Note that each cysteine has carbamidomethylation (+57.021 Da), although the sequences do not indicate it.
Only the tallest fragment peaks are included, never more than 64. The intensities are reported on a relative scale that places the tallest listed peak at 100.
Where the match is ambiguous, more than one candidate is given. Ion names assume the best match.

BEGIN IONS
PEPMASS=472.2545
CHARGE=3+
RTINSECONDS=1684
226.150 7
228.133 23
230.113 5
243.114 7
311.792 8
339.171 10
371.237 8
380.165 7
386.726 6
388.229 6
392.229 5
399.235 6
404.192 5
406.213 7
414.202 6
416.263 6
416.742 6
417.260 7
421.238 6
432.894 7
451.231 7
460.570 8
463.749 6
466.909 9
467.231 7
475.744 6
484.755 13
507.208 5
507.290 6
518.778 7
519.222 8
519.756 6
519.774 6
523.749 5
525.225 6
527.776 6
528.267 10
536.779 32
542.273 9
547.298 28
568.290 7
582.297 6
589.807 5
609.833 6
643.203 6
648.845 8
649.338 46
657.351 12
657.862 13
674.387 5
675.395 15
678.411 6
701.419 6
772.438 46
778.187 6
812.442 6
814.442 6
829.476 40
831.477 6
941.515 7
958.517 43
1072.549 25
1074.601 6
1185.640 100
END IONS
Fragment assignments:
ion	m/z
internal IN	228.133
b(2)	230.113
y(6)++	386.726
y(3)-NH3	399.235
y(3)	416.263
y(9)-H2O++	527.776
y(9)-NH3++	528.267
y(9)++	536.779
y(4)	547.298
y(11)-NH3++	648.845
y(11)++	657.351
y(5)	675.395
y(6)	772.438
y(7)-NH3	812.442
y(7)	829.476
y(8)	958.517
y(9)	1072.549
y(10)	1185.640
Peptide: TQINEGPKMQLR
Conf.: 0.99
Close rivals: none in contention
Formula: C59H103N19O19S
Calculated monoisotopic mass: 1413.7398 Da
Precursor mass error: +1.3 ppm
Share of listed intensity explained: 54%
Source protein: DUF3078 domain-containing protein (SAMN05444388_101411, A0A1M5GH43)
Protein positions: 310-321
Species: Flavobacterium johnsoniae
Observed mass: 1413.742 Da

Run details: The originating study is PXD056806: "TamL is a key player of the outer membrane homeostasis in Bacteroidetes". This sample is of Flavobacterium johnsoniae origin. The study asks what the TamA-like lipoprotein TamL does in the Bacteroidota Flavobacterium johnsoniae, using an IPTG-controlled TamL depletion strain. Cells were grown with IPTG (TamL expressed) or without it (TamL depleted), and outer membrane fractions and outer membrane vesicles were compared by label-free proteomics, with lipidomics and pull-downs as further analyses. Sample details: medium: CYE medium. The proteins underwent trypsin digestion. The mass spectrometer was timsTOF Pro.